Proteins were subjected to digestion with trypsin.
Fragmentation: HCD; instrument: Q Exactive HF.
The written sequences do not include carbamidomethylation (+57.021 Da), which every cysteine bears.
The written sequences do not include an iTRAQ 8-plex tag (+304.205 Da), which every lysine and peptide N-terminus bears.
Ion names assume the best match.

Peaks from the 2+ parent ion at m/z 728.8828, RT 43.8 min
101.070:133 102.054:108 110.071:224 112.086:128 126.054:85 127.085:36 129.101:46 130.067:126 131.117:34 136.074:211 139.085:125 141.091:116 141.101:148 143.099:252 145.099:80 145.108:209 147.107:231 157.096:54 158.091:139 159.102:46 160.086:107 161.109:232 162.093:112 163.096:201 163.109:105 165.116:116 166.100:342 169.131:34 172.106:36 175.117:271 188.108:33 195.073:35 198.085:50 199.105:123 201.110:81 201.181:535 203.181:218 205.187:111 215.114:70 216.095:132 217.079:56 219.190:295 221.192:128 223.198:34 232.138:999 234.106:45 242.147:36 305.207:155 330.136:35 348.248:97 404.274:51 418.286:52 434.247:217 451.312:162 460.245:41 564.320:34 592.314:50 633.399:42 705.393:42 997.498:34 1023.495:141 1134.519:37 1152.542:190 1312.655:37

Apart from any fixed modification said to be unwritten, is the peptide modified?
Modifications to report: none.

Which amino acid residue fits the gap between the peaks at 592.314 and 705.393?
Gap 113.079: leucine or isoleucine (L/I), residue mass 113.084.

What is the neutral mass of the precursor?
It comes to 1455.751 Da, via (m/z − 1.00728) × 2.

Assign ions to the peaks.
175.117 is y1 +R, 232.138 is y2 +G, 460.245 is y4 +LD, 1023.495 is y9, 434.247 is b1 +E, 592.314 is b3 +GT, 705.393 is b4 +L, 997.498 is b6 +YE, 158.091 is y1-NH3, 215.114 is y2-NH3, 330.136 is y3-NH3, 564.320 is a3, 102.054 is immonium E, 112.086 is immonium R-NH3, 136.074 is immonium Y, 305.207 is tag ion

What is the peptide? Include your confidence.
EGTLYELDGR 99%

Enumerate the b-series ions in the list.
b1, b3, b4 and b6.

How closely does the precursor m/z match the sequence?
m/z calculated: 728.8829. Resulting error: -0.1 ppm.

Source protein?
Ubiquitin carboxyl-terminal hydrolase (Uch, P35122), residues 172 to 181.